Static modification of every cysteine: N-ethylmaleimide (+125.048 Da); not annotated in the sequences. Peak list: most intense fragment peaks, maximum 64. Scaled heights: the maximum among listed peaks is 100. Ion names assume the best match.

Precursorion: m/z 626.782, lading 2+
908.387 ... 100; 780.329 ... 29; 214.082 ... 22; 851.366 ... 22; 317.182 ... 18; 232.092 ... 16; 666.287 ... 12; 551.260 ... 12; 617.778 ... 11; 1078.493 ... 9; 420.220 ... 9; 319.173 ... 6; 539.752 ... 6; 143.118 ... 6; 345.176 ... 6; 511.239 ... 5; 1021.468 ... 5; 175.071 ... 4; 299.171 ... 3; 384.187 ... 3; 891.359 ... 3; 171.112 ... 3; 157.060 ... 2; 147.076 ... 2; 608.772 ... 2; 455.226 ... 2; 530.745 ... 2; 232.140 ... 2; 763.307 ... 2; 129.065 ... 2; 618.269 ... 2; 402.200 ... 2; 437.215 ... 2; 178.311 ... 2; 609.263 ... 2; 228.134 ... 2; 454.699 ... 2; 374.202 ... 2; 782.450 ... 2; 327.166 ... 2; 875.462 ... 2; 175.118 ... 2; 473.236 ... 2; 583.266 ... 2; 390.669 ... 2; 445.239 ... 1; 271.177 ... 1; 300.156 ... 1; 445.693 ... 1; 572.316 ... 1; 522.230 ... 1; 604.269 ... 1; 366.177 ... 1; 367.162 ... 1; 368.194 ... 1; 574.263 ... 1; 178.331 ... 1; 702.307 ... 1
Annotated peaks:
* 175.118 = y1 +R
* 232.140 = y2 +G
* 319.173 = y3 +S
* 420.220 = y4 +T
* 551.260 = y5 +M
* 666.287 = y6 +D
* 780.329 = y7 +N
* 390.669 = y7 2+
* 851.366 = y8 +A
* 908.387 = y9 +G
* 454.699 = y9 2+
* 1021.468 = y10 +L
* 511.239 = y10 2+
* 1078.493 = y11 +G
* 539.752 = y11 2+
* 583.266 = y12 2+ +S
* 175.071 = b2 +SS
* 232.092 = b3 +G
* 345.176 = b4 +L
* 402.200 = b5 +G
* 473.236 = b6 +A
* 702.307 = b8 +ND
* 763.307 = y7-NH3
* 891.359 = y9-NH3
* 445.693 = y9-H2O 2+
* 530.745 = y11-H2O 2+
* 574.263 = y12-H2O 2+
* 157.060 = b2-H2O
* 214.082 = b3-H2O
* 327.166 = b4-H2O
* 384.187 = b5-H2O
* 455.226 = b6-H2O
* 147.076 = a2
* 317.182 = a4
* 374.202 = a5
* 445.239 = a6
* 617.778 = p-H2O 2+
* 618.269 = p-NH3 2+
* 129.065 = int. GA
* 143.118 = int. GL-CO
* 171.112 = int. GL
* 228.134 = int. GLG
* 299.171 = int. GLGA
Proposed sequence: SSGLGANDMTSGR - 99%
PTMs: none | Chemical formula: C47H81N17O21S | Monoisotopic mass: 1251.5514 Da | Bond coverage: 12 of 12 | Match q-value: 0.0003

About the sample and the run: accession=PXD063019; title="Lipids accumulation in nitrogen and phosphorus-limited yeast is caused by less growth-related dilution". Species in the dataset: Yarrowia lipolytica and Rhodotorula toruloides. Experimental condition: strain: IFO0880; material: cells; method: label-free data-dependent acquisition, Orbitrap Fusion Lumos. The digesting enzyme was trypsin. Fragmentation method: HCD.